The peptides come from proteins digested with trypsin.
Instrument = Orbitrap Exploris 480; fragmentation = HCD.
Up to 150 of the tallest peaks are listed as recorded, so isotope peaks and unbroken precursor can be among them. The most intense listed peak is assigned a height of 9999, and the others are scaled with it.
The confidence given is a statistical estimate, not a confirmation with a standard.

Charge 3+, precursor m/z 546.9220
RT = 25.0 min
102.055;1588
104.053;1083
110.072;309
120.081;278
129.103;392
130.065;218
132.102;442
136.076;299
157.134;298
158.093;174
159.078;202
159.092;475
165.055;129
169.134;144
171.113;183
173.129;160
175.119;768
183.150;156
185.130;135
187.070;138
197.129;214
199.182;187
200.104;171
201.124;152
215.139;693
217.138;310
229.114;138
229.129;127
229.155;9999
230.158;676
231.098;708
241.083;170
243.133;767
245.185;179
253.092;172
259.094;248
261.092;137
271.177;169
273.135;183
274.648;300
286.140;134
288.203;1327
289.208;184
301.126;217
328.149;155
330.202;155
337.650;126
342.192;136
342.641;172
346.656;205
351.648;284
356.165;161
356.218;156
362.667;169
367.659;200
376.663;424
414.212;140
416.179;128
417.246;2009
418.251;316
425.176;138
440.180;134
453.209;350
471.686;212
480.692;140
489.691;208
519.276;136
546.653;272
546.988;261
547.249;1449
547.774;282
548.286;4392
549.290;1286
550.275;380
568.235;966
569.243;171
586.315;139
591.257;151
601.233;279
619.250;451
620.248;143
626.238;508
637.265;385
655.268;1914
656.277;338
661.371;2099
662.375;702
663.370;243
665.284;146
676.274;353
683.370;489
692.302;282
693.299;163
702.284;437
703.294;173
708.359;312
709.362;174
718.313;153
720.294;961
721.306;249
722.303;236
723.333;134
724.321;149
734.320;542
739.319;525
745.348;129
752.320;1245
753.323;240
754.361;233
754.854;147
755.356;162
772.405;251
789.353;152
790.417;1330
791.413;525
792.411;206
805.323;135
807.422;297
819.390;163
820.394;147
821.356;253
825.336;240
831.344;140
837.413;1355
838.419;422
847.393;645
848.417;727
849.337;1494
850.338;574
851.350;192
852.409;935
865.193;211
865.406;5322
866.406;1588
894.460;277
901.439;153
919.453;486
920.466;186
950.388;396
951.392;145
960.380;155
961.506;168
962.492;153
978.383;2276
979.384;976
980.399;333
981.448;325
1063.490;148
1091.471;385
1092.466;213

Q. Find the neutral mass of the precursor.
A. Mass (neutral) 1637.744 Da, computed as (m/z − 1.00728) × 3.

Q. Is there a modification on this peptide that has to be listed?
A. No, there is none to report.

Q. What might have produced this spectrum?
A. MDRDTTEELMELR, firm, 99%

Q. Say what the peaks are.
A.
ion	m/z
immonium E	102.06
immonium M	104.05
y(1)-NH3	158.09
y(1)	175.12
y(2)-NH3	271.18
y(4)++	274.65
y(2)	288.20
y(2) isotope	289.21
b(5)-H2O++	301.13
b(6)-H2O++	351.65
y(3)	417.25
y(3) isotope	418.25
b(7)++	425.18
b(8)-H2O++	480.69
b(8)++	489.69
a(5)	591.26
b(5)-H2O	601.23
b(5)	619.25
y(5)	661.37
y(5) isotope	662.38
b(11)++	676.27
a(6)	692.30
a(6) isotope	693.30
b(6)-H2O	702.28
b(6)-H2O isotope	703.29
b(6)	720.29
b(12)-NH3++	724.32
y(12)-H2O++	745.35
y(12)++	754.36
y(6)-H2O	772.41
y(6)	790.42
b(7)-H2O	831.34
b(7)	849.34
b(7) isotope	850.34
y(7)-H2O	901.44
y(7)	919.45
a(8)	950.39
a(8) isotope	951.39
b(8)-H2O	960.38
b(8)	978.38
b(8) isotope	979.38
b(9)	1091.47
b(9) isotope	1092.47

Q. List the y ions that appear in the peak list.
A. y1, y2, y3, y4, y5, y6, y7 and y12.

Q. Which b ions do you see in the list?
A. b5, b6, b7, b8, b9 and b11.

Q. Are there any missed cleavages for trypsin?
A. 1 (after R3).